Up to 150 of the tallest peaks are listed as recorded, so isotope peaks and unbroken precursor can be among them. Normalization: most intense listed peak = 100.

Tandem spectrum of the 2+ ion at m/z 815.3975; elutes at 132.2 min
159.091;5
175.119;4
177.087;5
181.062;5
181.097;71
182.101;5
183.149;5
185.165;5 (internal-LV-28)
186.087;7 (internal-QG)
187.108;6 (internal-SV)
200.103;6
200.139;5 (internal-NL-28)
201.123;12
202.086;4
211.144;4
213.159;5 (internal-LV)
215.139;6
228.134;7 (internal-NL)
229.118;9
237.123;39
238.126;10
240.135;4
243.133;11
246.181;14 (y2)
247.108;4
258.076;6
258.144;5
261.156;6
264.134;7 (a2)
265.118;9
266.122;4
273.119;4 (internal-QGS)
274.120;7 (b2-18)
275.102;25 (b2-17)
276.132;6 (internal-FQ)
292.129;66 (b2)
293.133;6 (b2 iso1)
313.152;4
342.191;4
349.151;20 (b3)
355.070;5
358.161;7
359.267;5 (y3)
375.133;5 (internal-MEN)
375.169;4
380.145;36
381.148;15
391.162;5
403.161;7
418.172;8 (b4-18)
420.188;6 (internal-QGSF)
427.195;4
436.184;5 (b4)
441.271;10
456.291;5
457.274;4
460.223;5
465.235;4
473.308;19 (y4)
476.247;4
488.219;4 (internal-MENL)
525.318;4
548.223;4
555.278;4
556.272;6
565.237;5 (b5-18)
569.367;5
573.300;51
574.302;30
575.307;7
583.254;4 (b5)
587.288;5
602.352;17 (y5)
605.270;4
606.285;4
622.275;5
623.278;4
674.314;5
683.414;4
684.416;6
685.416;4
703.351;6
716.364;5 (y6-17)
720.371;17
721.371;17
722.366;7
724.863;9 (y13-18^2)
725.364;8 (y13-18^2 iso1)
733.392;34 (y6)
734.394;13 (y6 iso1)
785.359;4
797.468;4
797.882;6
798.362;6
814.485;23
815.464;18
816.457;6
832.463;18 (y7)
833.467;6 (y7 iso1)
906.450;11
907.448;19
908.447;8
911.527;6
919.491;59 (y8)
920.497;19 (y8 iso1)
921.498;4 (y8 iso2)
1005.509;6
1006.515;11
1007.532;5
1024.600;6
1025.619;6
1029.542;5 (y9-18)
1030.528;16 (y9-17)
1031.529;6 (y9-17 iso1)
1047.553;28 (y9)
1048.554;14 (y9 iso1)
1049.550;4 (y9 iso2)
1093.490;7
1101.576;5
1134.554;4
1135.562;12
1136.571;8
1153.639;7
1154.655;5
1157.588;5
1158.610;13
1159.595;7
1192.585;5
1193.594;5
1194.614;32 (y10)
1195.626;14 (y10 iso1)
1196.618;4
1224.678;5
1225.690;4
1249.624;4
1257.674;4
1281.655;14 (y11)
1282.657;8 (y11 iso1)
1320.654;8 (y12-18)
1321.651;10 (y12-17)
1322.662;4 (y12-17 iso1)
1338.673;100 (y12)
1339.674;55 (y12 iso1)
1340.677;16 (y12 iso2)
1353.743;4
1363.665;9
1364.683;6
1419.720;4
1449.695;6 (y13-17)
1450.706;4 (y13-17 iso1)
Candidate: YQGSFQSVMENLVK [very strong, 99%]
Modifications: none | Monoisotopic mass: 1628.7868 Da | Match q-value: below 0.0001 | Organism: Aquifex aeolicus

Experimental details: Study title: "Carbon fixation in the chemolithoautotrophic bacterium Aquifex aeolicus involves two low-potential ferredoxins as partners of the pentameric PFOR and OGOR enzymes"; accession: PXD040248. Sample origin: Aquifex aeolicus. Experimental condition: strain: VF5; material: cells; medium: SME mineral medium with thiosulfate under H2/CO2; time: late exponential phase; extract: total protein extract (5% SDS), S-Trap digestion. The peptides result from digestion with trypsin. Tandem mass spectra were obtained on Q Exactive by means of HCD fragmentation.